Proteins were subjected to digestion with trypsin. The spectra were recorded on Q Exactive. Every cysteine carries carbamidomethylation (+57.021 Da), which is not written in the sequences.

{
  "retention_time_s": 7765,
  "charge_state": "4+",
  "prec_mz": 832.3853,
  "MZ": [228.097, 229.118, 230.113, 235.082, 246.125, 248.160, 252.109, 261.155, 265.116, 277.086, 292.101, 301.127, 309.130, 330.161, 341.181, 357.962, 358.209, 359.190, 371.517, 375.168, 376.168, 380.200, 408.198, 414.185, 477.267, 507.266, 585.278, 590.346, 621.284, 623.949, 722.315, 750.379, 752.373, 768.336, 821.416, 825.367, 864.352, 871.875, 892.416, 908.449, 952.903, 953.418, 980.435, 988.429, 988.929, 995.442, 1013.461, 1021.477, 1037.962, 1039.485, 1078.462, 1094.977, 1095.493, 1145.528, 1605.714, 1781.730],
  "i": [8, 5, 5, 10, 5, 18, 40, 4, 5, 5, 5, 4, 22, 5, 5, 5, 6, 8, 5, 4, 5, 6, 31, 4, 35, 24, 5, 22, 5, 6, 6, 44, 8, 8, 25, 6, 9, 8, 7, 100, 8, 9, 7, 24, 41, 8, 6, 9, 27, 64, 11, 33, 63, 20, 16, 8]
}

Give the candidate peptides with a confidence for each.
NHGVVTCGSTVEEAYHYAVNVMSACLTQTK - high, 99%

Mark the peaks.
internal VE at 229.118; internal TQ at 230.113; b2-NH3 at 235.082; y2 at 248.160; b2 at 252.109; b3-NH3 at 292.101; internal YH at 301.127; b3 at 309.130; y3-H2O at 358.209; y3-NH3 at 359.190; internal CLT at 375.168; b7-NH3++ at 376.168; a4 at 380.200; b4 at 408.198; y4 at 477.267; b5 at 507.266; y5 at 590.346; b12++ at 621.284; y6 at 750.379; b7 at 768.336; y7 at 821.416; b8 at 825.367; y8 at 908.449; b17++ at 952.903; b18++ at 988.429; b18++ isotope at 988.929; b10-H2O at 995.442; b10 at 1013.461; y9-H2O at 1021.477; b19++ at 1037.962; y9 at 1039.485; b20++ at 1094.977; b11-NH3 at 1095.493

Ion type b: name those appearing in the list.
b2, b3, b4, b5, b7, b8, b10, b12, b17, b18, b19 and b20.

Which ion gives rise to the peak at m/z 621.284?
The ion b12++ accounts for m/z 621.284: the first 12 residues (NHGVVTCGSTVE), charge 2+.

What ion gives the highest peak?
mz=908.449; ion=y8; description=the last 8 residues (SACLTQTK), charge 1+

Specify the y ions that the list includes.
y2, y4, y5, y6, y7, y8 and y9.